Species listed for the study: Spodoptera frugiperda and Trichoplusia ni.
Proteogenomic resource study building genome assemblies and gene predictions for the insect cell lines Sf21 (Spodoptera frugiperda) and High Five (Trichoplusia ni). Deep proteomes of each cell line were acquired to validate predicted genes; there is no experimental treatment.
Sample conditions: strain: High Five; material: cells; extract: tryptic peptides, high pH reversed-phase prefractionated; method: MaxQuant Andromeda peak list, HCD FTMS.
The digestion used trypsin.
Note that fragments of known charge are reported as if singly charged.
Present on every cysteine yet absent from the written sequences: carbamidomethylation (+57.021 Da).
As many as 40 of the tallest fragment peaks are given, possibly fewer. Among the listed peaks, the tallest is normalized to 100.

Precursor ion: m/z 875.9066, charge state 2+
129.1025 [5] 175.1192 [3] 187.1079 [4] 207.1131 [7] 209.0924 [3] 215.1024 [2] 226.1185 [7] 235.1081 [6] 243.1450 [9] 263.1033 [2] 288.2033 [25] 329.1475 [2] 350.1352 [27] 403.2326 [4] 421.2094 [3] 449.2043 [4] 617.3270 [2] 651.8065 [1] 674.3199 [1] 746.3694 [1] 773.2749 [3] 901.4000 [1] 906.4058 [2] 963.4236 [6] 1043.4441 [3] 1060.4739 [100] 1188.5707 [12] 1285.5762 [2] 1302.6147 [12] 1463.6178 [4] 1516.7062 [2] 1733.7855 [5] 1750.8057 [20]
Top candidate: SFDVNKPGCEVDDLR
Match confidence: 0.99
PTMs: only the fixed ones | Chemical formula: C73H115N21O27S | Theoretical neutral mass: 1749.7992 Da | Error: -0.3 ppm | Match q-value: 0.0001 | Measured neutral mass: 1749.799 Da
Annotation:
1060.4739	y9
350.1352	b3
288.2033	y2
1750.8057	precursor
1188.5707	y10
1302.6147	y11
243.1450	internal-NK
207.1131	a2
963.4236	y8
235.1081	b2
403.2326	y3
1463.6178	b13
187.1079	internal-DV-CO
449.2043	b4
175.1192	y1
421.2094	a4
1043.4441	y9-NH3
1285.5762	y11-NH3
329.1475	internal-DVN
617.3270	y5
906.4058	y7
1516.7062	y13
215.1024	internal-DV
263.1033	internal-FD
746.3694	y6
674.3199	b6-NH3
651.8065	y11++